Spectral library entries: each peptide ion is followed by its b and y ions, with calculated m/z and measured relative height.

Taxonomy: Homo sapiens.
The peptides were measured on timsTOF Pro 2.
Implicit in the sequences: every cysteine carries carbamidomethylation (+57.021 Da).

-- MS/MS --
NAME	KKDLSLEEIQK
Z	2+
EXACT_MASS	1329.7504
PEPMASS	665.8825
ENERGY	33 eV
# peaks
m/z=275.1714; h=250; annotation=y(2)
m/z=372.2242; h=482; annotation=b(3)
m/z=485.3082; h=606; annotation=b(4)
m/z=517.2980; h=277; annotation=y(4)
m/z=572.3402; h=508; annotation=b(5)
m/z=646.3406; h=473; annotation=y(5)
m/z=685.4243; h=945; annotation=b(6)
m/z=759.4247; h=999; annotation=y(6)
m/z=814.4669; h=303; annotation=b(7)
m/z=846.4567; h=518; annotation=y(7)
m/z=943.5095; h=214; annotation=b(8)
m/z=959.5408; h=187; annotation=y(8)
m/z=1056.5935; h=277; annotation=b(9)
m/z=1074.5677; h=544; annotation=y(9)
m/z=1184.6521; h=366; annotation=b(10)
m/z=1202.6627; h=598; annotation=y(10)

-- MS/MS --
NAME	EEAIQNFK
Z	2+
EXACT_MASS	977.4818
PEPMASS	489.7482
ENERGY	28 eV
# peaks
m/z=259.0925; h=151; annotation=b(2)
m/z=294.1812; h=299; annotation=y(2)
m/z=330.1296; h=301; annotation=b(3)
m/z=408.2242; h=241; annotation=y(3)
m/z=443.2137; h=135; annotation=b(4)
m/z=536.2827; h=871; annotation=y(4)
m/z=649.3668; h=747; annotation=y(5)
m/z=685.3151; h=29; annotation=b(6)
m/z=720.4039; h=999; annotation=y(6)
m/z=849.4465; h=110; annotation=y(7)

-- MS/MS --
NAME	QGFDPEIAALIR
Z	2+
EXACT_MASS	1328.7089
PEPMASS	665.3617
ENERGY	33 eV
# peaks
m/z=288.2030; h=199; annotation=y(2)
m/z=333.1557; h=138; annotation=b(3)
m/z=401.2871; h=270; annotation=y(3)
m/z=448.1827; h=112; annotation=b(4)
m/z=472.3242; h=235; annotation=y(4)
m/z=543.3613; h=999; annotation=y(5)
m/z=656.4454; h=240; annotation=y(6)
m/z=785.4880; h=133; annotation=y(7)
m/z=787.3621; h=235; annotation=b(7)
m/z=882.5407; h=515; annotation=y(8)
m/z=997.5677; h=189; annotation=y(9)
m/z=1144.6361; h=112; annotation=y(10)
m/z=1201.6576; h=199; annotation=y(11)

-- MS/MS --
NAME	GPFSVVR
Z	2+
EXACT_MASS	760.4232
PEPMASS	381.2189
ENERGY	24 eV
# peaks
m/z=274.1874; h=157; annotation=y(2)
m/z=373.2558; h=392; annotation=y(3)
m/z=460.2878; h=467; annotation=y(4)
m/z=607.3562; h=999; annotation=y(5)
m/z=704.4090; h=248; annotation=y(6)

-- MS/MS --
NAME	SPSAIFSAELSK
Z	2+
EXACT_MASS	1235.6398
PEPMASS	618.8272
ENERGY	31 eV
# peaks
m/z=234.1448; h=91; annotation=y(2)
m/z=272.1241; h=83; annotation=b(3)
m/z=343.1612; h=306; annotation=b(4)
m/z=456.2453; h=203; annotation=b(5)
m/z=476.2715; h=169; annotation=y(4)
m/z=547.3086; h=194; annotation=y(5)
m/z=603.3137; h=42; annotation=b(6)
m/z=634.3406; h=431; annotation=y(6)
m/z=690.3457; h=96; annotation=b(7)
m/z=761.3828; h=17; annotation=b(8)
m/z=781.4091; h=999; annotation=y(7)
m/z=890.4254; h=113; annotation=b(9)
m/z=894.4931; h=658; annotation=y(8)
m/z=965.5302; h=350; annotation=y(9)
m/z=1003.5095; h=88; annotation=b(10)
m/z=1052.5623; h=472; annotation=y(10)
m/z=1149.6150; h=79; annotation=y(11)

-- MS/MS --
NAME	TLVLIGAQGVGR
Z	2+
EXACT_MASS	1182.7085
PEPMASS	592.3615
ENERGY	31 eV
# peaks
m/z=215.1390; h=151; annotation=b(2)
m/z=232.1404; h=102; annotation=y(2)
m/z=314.2074; h=125; annotation=b(3)
m/z=388.2303; h=125; annotation=y(4)
m/z=427.2915; h=226; annotation=b(4)
m/z=516.2889; h=148; annotation=y(5)
m/z=540.3755; h=103; annotation=b(5)
m/z=587.3260; h=123; annotation=y(6)
m/z=597.3970; h=97; annotation=b(6)
m/z=644.3475; h=999; annotation=y(7)
m/z=668.4341; h=120; annotation=b(7)
m/z=757.4315; h=650; annotation=y(8)
m/z=796.4927; h=63; annotation=b(8)
m/z=853.5142; h=31; annotation=b(9)
m/z=870.5156; h=340; annotation=y(9)
m/z=952.5826; h=14; annotation=b(10)
m/z=969.5840; h=287; annotation=y(10)
m/z=1082.6681; h=67; annotation=y(11)

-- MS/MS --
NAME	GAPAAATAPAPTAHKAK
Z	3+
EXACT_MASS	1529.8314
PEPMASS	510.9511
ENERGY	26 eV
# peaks
m/z=218.1499; h=328; annotation=y(2)
m/z=297.1557; h=107; annotation=b(4)
m/z=328.1979; h=137; annotation=y(6)^2
m/z=376.7243; h=261; annotation=y(7)^2
m/z=439.2299; h=217; annotation=b(6)
m/z=460.7693; h=515; annotation=y(9)^2
m/z=483.3038; h=140; annotation=y(4)
m/z=496.2878; h=301; annotation=y(10)^2
m/z=540.2776; h=244; annotation=b(7)
m/z=546.8116; h=341; annotation=y(11)^2
m/z=554.3409; h=321; annotation=y(5)
m/z=582.3302; h=508; annotation=y(12)^2
m/z=593.3042; h=84; annotation=b(14)^2
m/z=611.3148; h=87; annotation=b(8)
m/z=617.8488; h=581; annotation=y(13)^2
m/z=653.3673; h=404; annotation=y(14)^2
m/z=655.3886; h=254; annotation=y(6)
m/z=692.8702; h=184; annotation=b(16)^2
m/z=701.8937; h=889; annotation=y(15)^2
m/z=708.3675; h=130; annotation=b(9)
m/z=752.4413; h=999; annotation=y(7)
m/z=779.4046; h=33; annotation=b(10)
m/z=823.4785; h=217; annotation=y(8)
m/z=920.5312; h=314; annotation=y(9)
m/z=991.5684; h=110; annotation=y(10)
m/z=1092.6160; h=37; annotation=y(11)
m/z=1163.6531; h=80; annotation=y(12)
m/z=1234.6903; h=80; annotation=y(13)

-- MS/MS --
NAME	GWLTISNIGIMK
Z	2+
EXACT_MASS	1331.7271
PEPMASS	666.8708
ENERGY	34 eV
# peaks
m/z=244.1080; h=536; annotation=b(2)
m/z=278.1533; h=237; annotation=y(2)
m/z=357.1921; h=458; annotation=b(3)
m/z=391.2374; h=170; annotation=y(3)
m/z=448.2588; h=633; annotation=y(4)
m/z=458.2398; h=453; annotation=b(4)
m/z=561.3429; h=340; annotation=y(5)
m/z=571.3239; h=592; annotation=b(5)
m/z=658.3559; h=216; annotation=b(6)
m/z=675.3858; h=196; annotation=y(6)
m/z=762.4178; h=999; annotation=y(7)
m/z=875.5019; h=427; annotation=y(8)
m/z=885.4828; h=51; annotation=b(8)
m/z=942.5043; h=258; annotation=b(9)
m/z=976.5496; h=602; annotation=y(9)
m/z=1089.6337; h=345; annotation=y(10)
m/z=1186.6289; h=77; annotation=b(11)

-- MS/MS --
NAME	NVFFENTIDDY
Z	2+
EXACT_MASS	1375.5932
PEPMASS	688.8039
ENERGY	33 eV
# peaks
m/z=297.1081; h=462; annotation=y(2)
m/z=361.1870; h=603; annotation=b(3)
m/z=412.1351; h=999; annotation=y(3)
m/z=508.2554; h=104; annotation=b(4)
m/z=525.2191; h=94; annotation=y(4)
m/z=626.2668; h=424; annotation=y(5)
m/z=637.2980; h=339; annotation=b(5)
m/z=740.3098; h=603; annotation=y(6)
m/z=751.3409; h=452; annotation=b(6)
m/z=852.3887; h=735; annotation=b(7)
m/z=869.3523; h=311; annotation=y(7)
m/z=1016.4207; h=443; annotation=y(8)
m/z=1080.4996; h=405; annotation=b(9)
m/z=1195.5266; h=113; annotation=b(10)

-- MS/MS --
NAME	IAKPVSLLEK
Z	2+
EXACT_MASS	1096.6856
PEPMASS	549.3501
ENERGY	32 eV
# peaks
m/z=276.1554; h=46; annotation=y(2)
m/z=313.2234; h=83; annotation=b(3)
m/z=389.2395; h=109; annotation=y(3)
m/z=410.2762; h=37; annotation=b(4)
m/z=502.3235; h=69; annotation=y(4)
m/z=589.3555; h=59; annotation=y(5)
m/z=596.3766; h=41; annotation=b(6)
m/z=688.4240; h=178; annotation=y(6)
m/z=709.4607; h=38; annotation=b(7)
m/z=785.4767; h=999; annotation=y(7)
m/z=822.5447; h=74; annotation=b(8)
m/z=913.5717; h=42; annotation=y(8)
m/z=951.5873; h=39; annotation=b(9)
m/z=984.6088; h=109; annotation=y(9)

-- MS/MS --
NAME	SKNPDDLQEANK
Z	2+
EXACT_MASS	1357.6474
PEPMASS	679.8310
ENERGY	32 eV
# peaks
m/z=216.1343; h=735; annotation=b(2)
m/z=330.1772; h=999; annotation=b(3)
m/z=332.1928; h=627; annotation=y(3)
m/z=542.2569; h=666; annotation=b(5)
m/z=657.2839; h=617; annotation=b(6)
m/z=702.3781; h=127; annotation=y(6)
m/z=770.3679; h=529; annotation=b(7)
m/z=817.4050; h=98; annotation=y(7)
m/z=898.4265; h=431; annotation=b(8)
m/z=932.4319; h=225; annotation=y(8)
m/z=1027.4691; h=235; annotation=b(9)
m/z=1029.4847; h=940; annotation=y(9)
m/z=1098.5062; h=382; annotation=b(10)
m/z=1143.5277; h=588; annotation=y(10)